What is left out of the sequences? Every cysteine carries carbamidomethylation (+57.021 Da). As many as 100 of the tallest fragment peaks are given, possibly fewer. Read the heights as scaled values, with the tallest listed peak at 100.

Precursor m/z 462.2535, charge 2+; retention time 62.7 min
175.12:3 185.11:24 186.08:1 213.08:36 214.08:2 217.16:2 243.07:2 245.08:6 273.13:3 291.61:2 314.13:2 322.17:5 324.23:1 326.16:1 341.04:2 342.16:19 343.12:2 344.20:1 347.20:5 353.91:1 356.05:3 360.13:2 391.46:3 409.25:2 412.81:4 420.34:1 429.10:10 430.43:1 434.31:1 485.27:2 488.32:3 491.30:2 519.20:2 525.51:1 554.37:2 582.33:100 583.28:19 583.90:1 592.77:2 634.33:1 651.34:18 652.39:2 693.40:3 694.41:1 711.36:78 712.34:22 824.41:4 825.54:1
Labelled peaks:
  175.12 y1
  185.11 a2
  213.08 b2
  322.17 y2
  342.16 b3
  347.20 y5-H2O 2+
  412.81 y6 2+
  485.27 y3
  582.33 y4
  583.28 y4 isotope
  693.40 y5-H2O
  711.36 y5
  712.34 y5 isotope
  824.41 y6
  825.54 y6 isotope
Call: VLEPYFR, 0.99
Precursor error: +1.3 ppm
Cleavages seen: 6 of 6

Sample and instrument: The study's record names Mesomycoplasma hyopneumoniae 232 and Mycoplasma feriruminatoris. Recorded for this sample: strain: 232; material: cells; medium: Hayflick medium without glucose with 0.5% sodium pyruvate; time: 48 h growth. Peptides were generated by digestion with trypsin. These are CID spectra acquired on LTQ Orbitrap Velos. Low-resolution MS/MS; allow 0.5 m/z on fragment masses.